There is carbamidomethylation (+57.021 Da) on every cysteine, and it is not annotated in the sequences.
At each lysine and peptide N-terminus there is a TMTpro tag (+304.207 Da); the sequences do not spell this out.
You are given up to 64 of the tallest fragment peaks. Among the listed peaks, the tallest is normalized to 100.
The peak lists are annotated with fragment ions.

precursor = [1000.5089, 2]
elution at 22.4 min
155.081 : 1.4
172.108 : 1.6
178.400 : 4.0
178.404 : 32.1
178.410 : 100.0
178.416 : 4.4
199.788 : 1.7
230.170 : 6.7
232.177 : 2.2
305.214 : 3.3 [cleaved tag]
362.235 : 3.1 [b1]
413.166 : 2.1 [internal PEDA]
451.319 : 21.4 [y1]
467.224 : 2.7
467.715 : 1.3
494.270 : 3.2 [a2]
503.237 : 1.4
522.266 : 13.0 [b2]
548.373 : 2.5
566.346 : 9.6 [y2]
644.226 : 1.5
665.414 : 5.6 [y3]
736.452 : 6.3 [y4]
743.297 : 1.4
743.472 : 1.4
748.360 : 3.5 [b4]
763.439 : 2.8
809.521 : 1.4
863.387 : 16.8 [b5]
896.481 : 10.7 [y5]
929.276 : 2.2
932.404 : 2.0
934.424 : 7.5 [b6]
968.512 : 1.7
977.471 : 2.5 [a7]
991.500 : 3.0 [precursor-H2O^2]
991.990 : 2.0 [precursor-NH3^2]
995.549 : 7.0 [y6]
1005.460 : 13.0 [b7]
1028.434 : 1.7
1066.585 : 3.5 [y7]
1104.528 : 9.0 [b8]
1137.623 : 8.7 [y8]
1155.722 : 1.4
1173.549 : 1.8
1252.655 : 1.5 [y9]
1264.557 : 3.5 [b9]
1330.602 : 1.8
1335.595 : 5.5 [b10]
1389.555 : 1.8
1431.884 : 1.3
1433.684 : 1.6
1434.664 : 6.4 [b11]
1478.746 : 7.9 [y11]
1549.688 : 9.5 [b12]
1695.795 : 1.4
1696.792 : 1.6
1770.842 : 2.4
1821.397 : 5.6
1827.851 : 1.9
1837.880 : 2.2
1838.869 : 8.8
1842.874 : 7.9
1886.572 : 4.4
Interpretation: GCPEDAAVCAVDK 99%
Intensity explained: 46%
Source protein: Cation-independent mannose-6-phosphate receptor (IGF2R, P11717)
Taxon: Homo sapiens
Neutral mass: 1999.003 Da

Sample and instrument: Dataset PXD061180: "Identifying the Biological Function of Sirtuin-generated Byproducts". Organism(s): Homo sapiens. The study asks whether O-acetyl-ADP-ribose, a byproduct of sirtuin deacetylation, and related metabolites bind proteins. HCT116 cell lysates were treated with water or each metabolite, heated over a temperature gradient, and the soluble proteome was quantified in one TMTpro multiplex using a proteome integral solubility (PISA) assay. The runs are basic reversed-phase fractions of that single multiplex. Sample conditions: strain: HCT116; material: cell lysate; extract: soluble fraction after 48-58 °C heat gradient; multiplexed treatments: water control, O-acetyl-ADP-ribose, ADP-ribose, nicotinamide, NAD, AMP (1 mM each). Cleavage enzyme: trypsin. MS2 spectra: HCD, acquired on Orbitrap Fusion Lumos.